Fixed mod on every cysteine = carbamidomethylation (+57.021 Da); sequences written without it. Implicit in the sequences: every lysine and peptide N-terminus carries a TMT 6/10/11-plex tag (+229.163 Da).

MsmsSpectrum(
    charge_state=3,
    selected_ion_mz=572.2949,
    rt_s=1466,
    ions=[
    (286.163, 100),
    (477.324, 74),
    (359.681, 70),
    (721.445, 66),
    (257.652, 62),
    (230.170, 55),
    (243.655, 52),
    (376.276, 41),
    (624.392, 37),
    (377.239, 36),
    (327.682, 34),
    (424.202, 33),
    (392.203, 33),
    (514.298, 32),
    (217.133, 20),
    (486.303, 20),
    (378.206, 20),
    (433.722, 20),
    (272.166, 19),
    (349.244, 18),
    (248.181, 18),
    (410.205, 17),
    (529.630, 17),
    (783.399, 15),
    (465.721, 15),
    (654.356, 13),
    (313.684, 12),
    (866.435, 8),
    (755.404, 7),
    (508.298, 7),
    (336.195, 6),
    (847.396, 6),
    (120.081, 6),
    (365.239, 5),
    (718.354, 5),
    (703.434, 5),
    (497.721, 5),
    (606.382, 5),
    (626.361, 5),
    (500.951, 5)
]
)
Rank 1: FHGM(+15.99)EM(+15.99)PFTK
How sure: 0.99
Mods: oxidation on M4 and oxidation on M6; Explained intensity: 69%; Bonds covered: 9 of 9; From protein: Choline/ethanolamine kinase (Chkb, O54783); Taxon: Rattus norvegicus; Observed mass: 1713.863 Da; Residues whose order the peaks leave open: none
Matched peaks: F immonium (120.081) | intact tag (230.170) | b2++ (257.652) | b3++ (286.163) | a1 (349.244) | b4++ (359.681) | y1 (376.276) | b1 (377.239) | b5++ (424.202) | y2 (477.324) | a2 (486.303) | b6++ (497.721) | b2 (514.298) | y3-H2O (606.382) | y3 (624.392) | b4-CH4SO (654.356) | y4-H2O (703.434) | b4 (718.354) | y4 (721.445) | b5-CH4SO (783.399) | b5 (847.396)

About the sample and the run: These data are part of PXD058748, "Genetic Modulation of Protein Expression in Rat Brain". The sample originates from Rattus norvegicus. Conditions of this sample: material: whole brain. Enzymatic digestion was performed using trypsin. Setup: Orbitrap Fusion, HCD.